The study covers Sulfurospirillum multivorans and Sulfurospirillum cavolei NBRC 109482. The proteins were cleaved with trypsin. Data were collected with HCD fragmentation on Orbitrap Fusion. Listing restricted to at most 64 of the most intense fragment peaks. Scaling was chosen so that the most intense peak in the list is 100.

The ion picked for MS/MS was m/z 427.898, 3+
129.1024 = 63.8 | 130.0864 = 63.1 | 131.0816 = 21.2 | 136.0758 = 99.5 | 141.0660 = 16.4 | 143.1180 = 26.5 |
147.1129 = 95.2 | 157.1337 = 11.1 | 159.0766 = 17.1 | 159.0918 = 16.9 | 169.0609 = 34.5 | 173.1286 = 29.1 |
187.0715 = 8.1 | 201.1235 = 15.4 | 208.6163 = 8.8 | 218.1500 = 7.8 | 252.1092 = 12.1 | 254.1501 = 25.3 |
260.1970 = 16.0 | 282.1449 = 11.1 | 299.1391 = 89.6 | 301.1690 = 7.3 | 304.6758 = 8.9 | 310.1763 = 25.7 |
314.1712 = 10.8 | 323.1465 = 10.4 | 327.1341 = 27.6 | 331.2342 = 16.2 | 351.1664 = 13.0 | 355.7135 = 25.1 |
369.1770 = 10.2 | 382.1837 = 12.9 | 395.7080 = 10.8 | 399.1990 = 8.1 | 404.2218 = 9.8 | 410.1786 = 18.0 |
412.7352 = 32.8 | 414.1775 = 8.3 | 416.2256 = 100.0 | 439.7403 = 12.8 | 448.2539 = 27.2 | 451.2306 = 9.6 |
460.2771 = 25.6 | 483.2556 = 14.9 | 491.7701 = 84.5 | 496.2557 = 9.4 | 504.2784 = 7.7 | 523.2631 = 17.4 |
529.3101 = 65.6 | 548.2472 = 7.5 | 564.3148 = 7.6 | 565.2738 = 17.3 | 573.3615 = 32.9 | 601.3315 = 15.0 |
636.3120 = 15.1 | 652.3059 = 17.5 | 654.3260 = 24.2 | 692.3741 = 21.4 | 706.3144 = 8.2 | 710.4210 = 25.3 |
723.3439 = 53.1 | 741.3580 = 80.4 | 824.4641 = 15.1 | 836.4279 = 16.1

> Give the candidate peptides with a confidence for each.
#1 EGLSANHIEAIK | secure, 99%

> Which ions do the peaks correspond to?
129.10 (y1-H2O); 130.09 (y1-NH3); 147.11 (y1); 159.08 (a2); 169.06 (b2-H2O); 187.07 (b2); 260.20 (y2); 282.14 (b3-H2O); 314.17 (int IEA); 323.15 (int ANH); 331.23 (y3); 355.71 (y6++); 369.18 (b4-H2O); 404.22 (y7-NH3++); 410.18 (int SANH); 412.74 (y7++); 439.74 (y8-NH3++); 448.25 (y8++); 451.23 (int HIEA); 460.28 (y4); 483.26 (y9-NH3++); 491.77 (y9++); 573.36 (y5); 710.42 (y6); 824.46 (y7)